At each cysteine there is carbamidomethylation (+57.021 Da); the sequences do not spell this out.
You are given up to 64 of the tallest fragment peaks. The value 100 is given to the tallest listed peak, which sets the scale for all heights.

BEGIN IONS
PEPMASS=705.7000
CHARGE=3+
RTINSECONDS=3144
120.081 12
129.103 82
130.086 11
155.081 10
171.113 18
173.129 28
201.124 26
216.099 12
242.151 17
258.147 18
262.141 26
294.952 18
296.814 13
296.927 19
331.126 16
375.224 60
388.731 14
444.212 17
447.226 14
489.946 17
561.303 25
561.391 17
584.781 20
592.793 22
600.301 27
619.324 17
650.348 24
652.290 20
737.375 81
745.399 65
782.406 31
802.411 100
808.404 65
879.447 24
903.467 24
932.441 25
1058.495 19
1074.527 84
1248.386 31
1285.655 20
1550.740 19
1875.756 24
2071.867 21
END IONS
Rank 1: GVTNDLLSIQGNTGPSWIN[+0.9840]K [high]
Mods: deamidation on N19 | Elemental formula: C92H147N25O32 | Calculated mass: 2114.0644 Da | Precursor mass error: +6.5 ppm | Matched intensity: 56% | Bond coverage: 9 of 19 | Source protein: Protein O-glucosyltransferase 3 (POGLUT3, Q7Z4H8) | Location: 288-307 | Measured neutral mass: 2114.078 Da | Order not shown by the fragments: G1-T3, N4-L6, L7-Q10, G11-N12, P15-S16, N19-K20
Annotation: 129.103 a2, 130.086 y1-NH3, 155.081 int. GP, 173.129 int. VT-CO, 201.124 int. VT, 216.099 int. TN, 242.151 int. IQ, 258.147 b3, 262.141 y2, 331.126 int. TND, 375.224 y3, 444.212 int. TNDL, 561.303 y4, 592.793 y11-H2O 2+, 600.301 b6, 745.399 y6, 782.406 b8-H2O, 802.411 y7, 903.467 y8, 1074.527 y10

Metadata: Organism of origin: Homo sapiens. The sample was digested using trypsin. For these spectra the fragmentation method was HCD.